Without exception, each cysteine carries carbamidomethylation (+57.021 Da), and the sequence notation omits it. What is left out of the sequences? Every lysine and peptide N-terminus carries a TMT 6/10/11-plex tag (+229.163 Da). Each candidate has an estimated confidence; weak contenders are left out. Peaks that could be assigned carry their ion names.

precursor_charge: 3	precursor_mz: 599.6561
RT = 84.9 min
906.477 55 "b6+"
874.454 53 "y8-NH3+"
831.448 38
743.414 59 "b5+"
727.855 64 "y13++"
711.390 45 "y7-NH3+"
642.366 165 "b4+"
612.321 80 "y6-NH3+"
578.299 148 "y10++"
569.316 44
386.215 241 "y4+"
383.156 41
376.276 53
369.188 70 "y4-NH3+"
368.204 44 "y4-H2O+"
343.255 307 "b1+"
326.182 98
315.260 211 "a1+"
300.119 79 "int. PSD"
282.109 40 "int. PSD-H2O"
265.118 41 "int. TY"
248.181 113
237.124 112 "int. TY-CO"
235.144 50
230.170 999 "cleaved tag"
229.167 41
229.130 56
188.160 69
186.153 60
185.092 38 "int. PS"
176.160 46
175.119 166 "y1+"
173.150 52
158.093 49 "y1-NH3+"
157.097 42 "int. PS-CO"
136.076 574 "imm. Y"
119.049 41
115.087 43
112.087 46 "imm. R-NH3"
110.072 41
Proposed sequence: LPSDTYYVSRPGGR
Estimated confidence: good, 90%
Mods: only the fixed ones
Share of listed intensity explained: 81%
Stretches of unproven order: P2-D4, Y7-R10, P11-G13

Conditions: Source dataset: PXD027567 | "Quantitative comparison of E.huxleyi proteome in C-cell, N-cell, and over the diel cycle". Sample from Emiliania huxleyi. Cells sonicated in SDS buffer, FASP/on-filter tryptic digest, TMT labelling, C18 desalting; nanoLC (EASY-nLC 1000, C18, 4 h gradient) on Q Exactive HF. The protease used was trypsin. Acquired on Q Exactive HF with HCD.